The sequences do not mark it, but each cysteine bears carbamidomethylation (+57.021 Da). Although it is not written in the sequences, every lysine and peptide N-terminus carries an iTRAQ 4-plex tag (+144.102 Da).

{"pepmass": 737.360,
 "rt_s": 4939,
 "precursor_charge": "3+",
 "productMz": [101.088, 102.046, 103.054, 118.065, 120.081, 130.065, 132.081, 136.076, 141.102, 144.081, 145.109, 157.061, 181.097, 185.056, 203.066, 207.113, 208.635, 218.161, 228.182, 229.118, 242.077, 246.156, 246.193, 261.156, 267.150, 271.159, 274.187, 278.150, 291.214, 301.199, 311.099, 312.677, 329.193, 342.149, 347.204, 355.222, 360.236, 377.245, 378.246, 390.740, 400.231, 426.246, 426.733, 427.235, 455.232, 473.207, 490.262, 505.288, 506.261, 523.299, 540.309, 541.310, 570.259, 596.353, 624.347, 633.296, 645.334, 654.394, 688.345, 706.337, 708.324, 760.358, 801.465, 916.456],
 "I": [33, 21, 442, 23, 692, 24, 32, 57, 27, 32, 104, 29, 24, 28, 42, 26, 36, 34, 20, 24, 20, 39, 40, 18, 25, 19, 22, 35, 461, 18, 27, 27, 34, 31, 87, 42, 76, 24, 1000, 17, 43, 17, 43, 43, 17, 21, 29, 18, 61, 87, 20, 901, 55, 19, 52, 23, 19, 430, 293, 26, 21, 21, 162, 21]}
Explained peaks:
* 291.214 = y1
* 378.246 = y2
* 271.159 = y3(2+)
* 654.394 = y4
* 801.465 = y5
* 246.156 = b1
* 347.204 = b2
* 541.310 = b4
* 688.345 = b5
* 916.456 = b7
* 274.187 = y1-NH3
* 360.236 = y2-H2O
* 329.193 = b2-H2O
* 426.246 = b3-H2O
* 523.299 = b4-H2O
* 624.347 = b5-CH4SO
* 218.161 = a1
* 185.056 = internal-DS-H2O
* 203.066 = internal-DS
* 229.118 = internal-LD
* 342.149 = internal-PPM[Oxidation]
* 455.232 = internal-PPM[Oxidation]L
* 473.207 = internal-PM[Oxidation]LD
* 570.259 = internal-PPM[Oxidation]LD
* 120.081 = imm F
* 136.076 = imm Y
* 145.109 = intact tag
Proposed peptides:
* TTPPM[Oxidation]LDSDGSFFLYSK (confidence 90%)
Bonds covered: 10 of 16
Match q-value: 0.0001
Measured neutral mass: 2209.058 Da

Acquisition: Sample species: Homo sapiens. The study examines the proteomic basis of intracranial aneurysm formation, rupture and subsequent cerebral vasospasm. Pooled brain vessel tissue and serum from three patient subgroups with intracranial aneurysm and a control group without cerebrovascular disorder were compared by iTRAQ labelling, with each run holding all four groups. Recorded for this sample: material: brain vessel tissue; groups in itraq mix: control and three intracranial aneurysm subgroups (pooled). Digestion was done with trypsin. Acquisition: HCD on LTQ Orbitrap.